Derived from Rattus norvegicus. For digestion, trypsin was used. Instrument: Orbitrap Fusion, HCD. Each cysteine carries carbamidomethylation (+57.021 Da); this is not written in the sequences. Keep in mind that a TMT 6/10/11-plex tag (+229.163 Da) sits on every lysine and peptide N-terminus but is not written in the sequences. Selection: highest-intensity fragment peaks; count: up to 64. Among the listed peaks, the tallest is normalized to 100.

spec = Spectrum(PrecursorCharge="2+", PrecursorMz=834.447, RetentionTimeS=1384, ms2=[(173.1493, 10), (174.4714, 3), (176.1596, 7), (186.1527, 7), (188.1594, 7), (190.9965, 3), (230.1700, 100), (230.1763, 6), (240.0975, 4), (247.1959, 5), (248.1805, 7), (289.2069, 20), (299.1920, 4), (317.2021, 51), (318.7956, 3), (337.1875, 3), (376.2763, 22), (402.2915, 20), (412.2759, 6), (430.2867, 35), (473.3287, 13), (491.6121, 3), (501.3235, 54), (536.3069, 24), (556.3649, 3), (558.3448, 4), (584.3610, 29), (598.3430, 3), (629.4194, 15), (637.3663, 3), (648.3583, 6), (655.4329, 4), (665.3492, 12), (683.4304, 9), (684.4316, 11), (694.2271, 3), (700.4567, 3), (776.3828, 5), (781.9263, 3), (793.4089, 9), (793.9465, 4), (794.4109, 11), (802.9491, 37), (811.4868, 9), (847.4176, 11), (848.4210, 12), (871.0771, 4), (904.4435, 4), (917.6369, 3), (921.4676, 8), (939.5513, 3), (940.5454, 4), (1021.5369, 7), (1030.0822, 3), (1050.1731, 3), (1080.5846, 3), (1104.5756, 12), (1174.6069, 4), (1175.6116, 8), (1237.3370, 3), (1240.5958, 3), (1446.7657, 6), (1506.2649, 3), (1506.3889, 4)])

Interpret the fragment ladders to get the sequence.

Neutral precursor mass: 1666.879 Da, from m/z 834.447 at charge 2+.

y-ion ladder, read starting at the C-terminus, from H2O plus a proton (19.018):
y1 376.2763: +357.2585 = K(+229.16)
y2 536.3069: +160.0306 = C(+57.02)
y3 665.3492: +129.0423 = E
y4 793.4089: +128.0597 = Q
y5 921.4676: +128.0587 = Q
Step from the final y ion to the whole peptide (MH+): 746.42 = residues left unassigned

b ions in order from the N-terminus, measured from a proton (1.007):
b1 317.2021: +316.1948 = S with the terminal +229.16
b2 430.2867: +113.0846 = L/I
b3 501.3235: +71.0368 = A
b4 648.3583: +147.0348 = M(+15.99)

Between the cleavages of b 648.3583 and y 921.4676, by the precursor mass: 99.07 = V

Sequence matched: SLAM(ox)VQQECK (theoretical mass 1666.879 Da). Telling L from I takes more than these masses.

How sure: 0.99
Labelled peaks: whole tag (230.1700) | a1+ (289.2069) | b1+ (317.2021) | y1+ (376.2763) | a2+ (402.2915) | b2-H2O+ (412.2759) | b2+ (430.2867) | a3+ (473.3287) | b3+ (501.3235) | y2+ (536.3069) | b4-CH4SO+ (584.3610) | b4+ (648.3583) | y3+ (665.3492) | b5-CH4SO+ (683.4304) | y4-NH3+ (776.3828) | y4+ (793.4089) | b6-CH4SO+ (811.4868) | y5-NH3+ (904.4435) | y5+ (921.4676) | b7-CH4SO+ (939.5513) | y8-CH4SO+ (1174.6069)